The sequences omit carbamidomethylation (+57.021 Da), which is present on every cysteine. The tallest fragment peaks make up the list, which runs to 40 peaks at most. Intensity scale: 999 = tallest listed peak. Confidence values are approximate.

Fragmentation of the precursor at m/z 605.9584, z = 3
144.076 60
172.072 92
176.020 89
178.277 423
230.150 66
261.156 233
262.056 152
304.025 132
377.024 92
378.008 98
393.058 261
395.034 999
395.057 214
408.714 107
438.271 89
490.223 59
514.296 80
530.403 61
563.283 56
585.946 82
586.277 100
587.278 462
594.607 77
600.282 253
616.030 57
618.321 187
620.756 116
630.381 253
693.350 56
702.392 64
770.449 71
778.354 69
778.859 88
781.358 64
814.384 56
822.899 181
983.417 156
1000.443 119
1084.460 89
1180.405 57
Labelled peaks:
144.08: a(1)
172.07: b(1)
261.16: y(2)
408.71: y(7)++
490.22: y(4)
587.28: y(5)
600.28: parent-NH3+++
778.35: b(13)++
778.86: b(13)++ isotope
781.36: b(6)-NH3
814.38: y(14)-NH3++
822.90: y(14)++
983.42: b(8)-NH3
1000.44: b(8)
1084.46: b(9)-NH3
Peptide: [Carbamyl]-QNENRLSDTKPNDNK (35%)

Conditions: Species in the dataset: Homo sapiens and Mus musculus. The sample: genotype: JMJD5 catalytically dead mutant. Proteins were subjected to digestion with trypsin. Recorded with HCD fragmentation (instrument: Orbitrap Fusion Lumos).